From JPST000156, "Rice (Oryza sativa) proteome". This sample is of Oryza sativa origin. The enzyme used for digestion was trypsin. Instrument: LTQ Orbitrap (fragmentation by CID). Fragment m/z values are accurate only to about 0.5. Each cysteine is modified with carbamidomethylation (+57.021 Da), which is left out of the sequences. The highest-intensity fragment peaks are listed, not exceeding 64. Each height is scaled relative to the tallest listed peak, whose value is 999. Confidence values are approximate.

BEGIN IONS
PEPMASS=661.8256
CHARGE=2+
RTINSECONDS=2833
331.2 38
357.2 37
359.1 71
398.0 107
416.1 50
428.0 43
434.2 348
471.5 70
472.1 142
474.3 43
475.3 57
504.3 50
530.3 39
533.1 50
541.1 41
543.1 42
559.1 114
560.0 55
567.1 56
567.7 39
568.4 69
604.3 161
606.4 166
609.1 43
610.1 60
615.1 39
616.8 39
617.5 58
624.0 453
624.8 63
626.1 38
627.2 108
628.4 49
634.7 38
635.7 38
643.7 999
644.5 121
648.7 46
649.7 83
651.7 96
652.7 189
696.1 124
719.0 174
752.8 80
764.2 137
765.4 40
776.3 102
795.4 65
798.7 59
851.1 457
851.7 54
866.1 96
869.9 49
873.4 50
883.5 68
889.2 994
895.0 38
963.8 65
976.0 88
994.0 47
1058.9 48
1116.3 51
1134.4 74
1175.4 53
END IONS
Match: VCVLSCGISTGLG
Assignment confidence: 99%
Chemical formula: C54H95N15O19S2
Precursor mass error: -0.3 ppm
Explained intensity: 43%
Bonds covered: 7 of 12
Ion assignments:
mz,ion
434.2,y(5)
604.3,y(7)
764.2,y(8)
851.1,y(9)
359.1,b(3)
472.1,b(4)
559.1,b(5)
719.0,b(6)
776.3,b(7)
889.2,b(8)
1134.4,b(11)
416.1,y(5)-H2O
541.1,b(5)-H2O
1116.3,b(11)-H2O
652.7,parent-H2O++
560.0,b(5) M+1
765.4,y(8) M+1